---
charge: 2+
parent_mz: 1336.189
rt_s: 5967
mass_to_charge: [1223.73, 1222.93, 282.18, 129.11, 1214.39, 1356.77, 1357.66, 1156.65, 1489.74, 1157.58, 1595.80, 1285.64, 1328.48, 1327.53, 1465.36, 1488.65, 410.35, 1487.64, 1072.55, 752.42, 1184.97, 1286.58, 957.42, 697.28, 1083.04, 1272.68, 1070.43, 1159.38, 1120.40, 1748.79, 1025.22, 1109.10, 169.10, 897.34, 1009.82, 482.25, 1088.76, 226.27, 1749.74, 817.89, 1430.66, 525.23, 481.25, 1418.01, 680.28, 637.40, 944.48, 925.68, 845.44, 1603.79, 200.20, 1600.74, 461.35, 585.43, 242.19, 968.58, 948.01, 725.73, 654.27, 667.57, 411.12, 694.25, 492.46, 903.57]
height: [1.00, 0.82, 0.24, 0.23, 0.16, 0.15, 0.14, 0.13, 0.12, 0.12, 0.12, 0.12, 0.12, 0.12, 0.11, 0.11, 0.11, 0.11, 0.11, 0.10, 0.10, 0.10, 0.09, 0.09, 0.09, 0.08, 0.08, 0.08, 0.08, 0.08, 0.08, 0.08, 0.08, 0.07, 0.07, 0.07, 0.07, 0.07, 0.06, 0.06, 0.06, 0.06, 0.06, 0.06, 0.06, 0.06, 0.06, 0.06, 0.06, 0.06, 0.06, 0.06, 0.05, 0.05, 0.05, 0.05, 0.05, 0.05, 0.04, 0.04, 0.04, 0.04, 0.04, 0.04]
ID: KVPALKDGDFLMAESTAMLLYMAR (probable, 90%)
Calculated monoisotopic mass: 2670.3583 Da
Share of listed intensity explained: 36%
Bond coverage: 10 of 23
Taxon: Xenopus laevis
Marked peaks: 200.20 a(2), 481.25 a(5), 492.46 b(5)-NH3, 637.40 b(6), 752.42 b(7), 897.34 y(7), 968.58 y(8), 1156.65 y(10), 1157.58 y(10) 13C, 1184.97 b(11), 1222.93 y(22)++, 1285.64 y(11), 1286.58 y(11) 13C, 1327.53 p-H2O++, 1356.77 y(12), 1357.66 y(12) 13C, 1487.64 y(13), 1488.65 y(13) 13C, 1600.74 y(14)

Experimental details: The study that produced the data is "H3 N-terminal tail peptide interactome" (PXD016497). In terms of species, the sample is from Xenopus laevis. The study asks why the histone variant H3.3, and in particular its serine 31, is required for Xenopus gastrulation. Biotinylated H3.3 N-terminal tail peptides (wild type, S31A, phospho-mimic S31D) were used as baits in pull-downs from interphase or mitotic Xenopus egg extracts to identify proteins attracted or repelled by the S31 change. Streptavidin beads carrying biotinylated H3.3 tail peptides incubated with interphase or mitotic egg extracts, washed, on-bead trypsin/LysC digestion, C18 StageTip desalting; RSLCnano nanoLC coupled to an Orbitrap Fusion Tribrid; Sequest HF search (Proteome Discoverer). Sample details: material: egg extract; extract: biotinylated H3.3 N-terminal tail peptide pull-down, streptavidin beads. Enzymatic digestion was performed using trypsin. Fragmentation type: HCD. Low-resolution MS/MS; allow 0.5 m/z on fragment masses.